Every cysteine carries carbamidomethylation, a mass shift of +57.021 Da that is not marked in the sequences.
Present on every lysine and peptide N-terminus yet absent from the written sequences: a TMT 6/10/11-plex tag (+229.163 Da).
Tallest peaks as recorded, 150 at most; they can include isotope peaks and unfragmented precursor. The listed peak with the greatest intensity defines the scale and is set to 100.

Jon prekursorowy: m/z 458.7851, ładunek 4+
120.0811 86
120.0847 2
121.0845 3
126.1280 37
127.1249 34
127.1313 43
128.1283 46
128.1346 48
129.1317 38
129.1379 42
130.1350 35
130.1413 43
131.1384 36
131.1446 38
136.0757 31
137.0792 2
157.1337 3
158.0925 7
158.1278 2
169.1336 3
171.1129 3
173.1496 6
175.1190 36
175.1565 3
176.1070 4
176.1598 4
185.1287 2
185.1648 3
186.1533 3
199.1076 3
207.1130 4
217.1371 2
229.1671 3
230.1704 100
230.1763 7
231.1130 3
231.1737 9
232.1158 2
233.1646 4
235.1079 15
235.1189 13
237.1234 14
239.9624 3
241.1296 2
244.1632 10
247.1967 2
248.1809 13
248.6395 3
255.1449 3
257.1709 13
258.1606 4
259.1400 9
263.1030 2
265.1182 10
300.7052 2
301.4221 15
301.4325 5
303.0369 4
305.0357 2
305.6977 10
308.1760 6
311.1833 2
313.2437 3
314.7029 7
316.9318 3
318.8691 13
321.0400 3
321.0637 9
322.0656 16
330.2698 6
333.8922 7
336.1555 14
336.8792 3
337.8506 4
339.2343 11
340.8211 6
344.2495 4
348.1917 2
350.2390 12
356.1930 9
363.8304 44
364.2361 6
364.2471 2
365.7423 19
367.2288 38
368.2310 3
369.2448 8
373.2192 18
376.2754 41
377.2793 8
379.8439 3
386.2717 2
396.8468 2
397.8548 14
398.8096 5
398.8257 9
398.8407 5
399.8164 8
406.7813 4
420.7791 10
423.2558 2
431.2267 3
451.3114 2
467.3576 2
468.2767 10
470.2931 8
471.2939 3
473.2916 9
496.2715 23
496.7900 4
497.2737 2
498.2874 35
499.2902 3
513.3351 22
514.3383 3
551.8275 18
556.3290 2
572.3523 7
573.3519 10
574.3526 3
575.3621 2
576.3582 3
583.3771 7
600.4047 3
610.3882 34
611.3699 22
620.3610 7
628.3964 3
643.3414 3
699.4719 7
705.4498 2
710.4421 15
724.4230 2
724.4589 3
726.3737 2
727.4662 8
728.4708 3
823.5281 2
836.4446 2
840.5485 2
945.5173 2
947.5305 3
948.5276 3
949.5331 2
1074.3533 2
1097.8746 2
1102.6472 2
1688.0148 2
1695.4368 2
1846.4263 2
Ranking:
- RELVLFDKPTR [99%]
Mods: only the fixed ones
Monoisotopic mass: 1831.1085 Da
Mass error: +1.5 ppm
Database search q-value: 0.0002
Source protein: Divergent protein kinase domain 1B (Dipk1b, Q99ML4)
Protein positions: 135-145
Taxon: Mus musculus
Peak assignments: 120.0811 imm F, 121.0845 imm F 13C, 126.1280 reporter ion, 127.1249 reporter ion, 127.1313 reporter ion, 128.1283 reporter ion, 128.1346 reporter ion, 129.1317 reporter ion, 129.1379 reporter ion, 130.1350 reporter ion, 130.1413 reporter ion, 131.1384 reporter ion, 131.1446 reporter ion, 158.0925 y1-NH3, 175.1190 y1, 230.1704 whole tag, 231.1737 whole tag 13C, 244.1632 y4(3+), 258.1606 b2(2+), 259.1400 y2-NH3, 305.6977 b3-H2O(2+), 314.7029 b3(2+), 356.1930 y3-NH3, 364.2361 b4(2+), 365.7423 y4(2+), 373.2192 y3, 386.2717 b1, 420.7791 b5(2+), 423.2558 y5(2+), 496.7900 y6(2+), 498.2874 b2-NH3, 499.2902 b2-NH3 13C, 551.8275 b7(2+), 600.4047 a3, 610.3882 b3-H2O, 611.3699 b3-NH3, 620.3610 internal FDK, 628.3964 b3, 699.4719 a4, 710.4421 b4-NH3, 727.4662 b4, 728.4708 b4 13C, 823.5281 b5-NH3, 840.5485 b5, 1102.6472 b7

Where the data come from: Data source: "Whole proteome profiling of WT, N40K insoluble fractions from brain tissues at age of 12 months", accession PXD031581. Taxonomy: Mus musculus. Sample conditions: run type: fraction series; material: hippocampus; time: 12 months of age; extract: RIPA-insoluble fraction (8 M urea, 2% SDS); tmt mix: wild type and N40K transgenic; fraction: 25. The protease used was trypsin. The measurements used Q Exactive HF as the mass spectrometer and HCD for fragmentation.